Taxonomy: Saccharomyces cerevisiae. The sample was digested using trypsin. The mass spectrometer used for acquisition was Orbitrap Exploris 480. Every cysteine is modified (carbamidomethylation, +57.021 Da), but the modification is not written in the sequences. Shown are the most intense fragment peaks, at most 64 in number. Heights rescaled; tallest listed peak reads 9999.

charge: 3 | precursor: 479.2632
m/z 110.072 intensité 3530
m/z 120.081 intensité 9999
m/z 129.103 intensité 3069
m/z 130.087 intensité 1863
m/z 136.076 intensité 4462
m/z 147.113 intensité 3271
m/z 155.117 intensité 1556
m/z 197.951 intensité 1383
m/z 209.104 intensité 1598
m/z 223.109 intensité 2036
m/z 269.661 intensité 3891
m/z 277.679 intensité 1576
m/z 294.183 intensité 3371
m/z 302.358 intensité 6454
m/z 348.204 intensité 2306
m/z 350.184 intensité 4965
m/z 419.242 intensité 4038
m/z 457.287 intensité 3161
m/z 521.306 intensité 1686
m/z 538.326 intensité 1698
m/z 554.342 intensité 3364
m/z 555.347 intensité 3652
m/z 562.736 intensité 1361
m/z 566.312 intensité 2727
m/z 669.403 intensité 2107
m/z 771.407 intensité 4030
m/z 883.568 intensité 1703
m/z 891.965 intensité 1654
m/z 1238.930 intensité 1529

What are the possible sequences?
#1 PIHAFVSYNLFK, 0.99

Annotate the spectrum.
147.113 y1, 294.183 y2, 521.306 y4, 771.407 y6, 348.204 b3, 419.242 b4, 566.312 b5, 129.103 y1-H2O, 130.087 y1-NH3, 209.104 int HA, 110.072 imm H, 120.081 imm F, 136.076 imm Y

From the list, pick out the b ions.
b3, b4 and b5.

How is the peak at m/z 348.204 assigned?
Ion b3 is the peak at m/z 348.204: the first 3 residues (PIH), charge 1+.

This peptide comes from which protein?
Mitochondrial import inner membrane translocase subunit TIM50 (TIM50, Q02776), residues 254 to 265.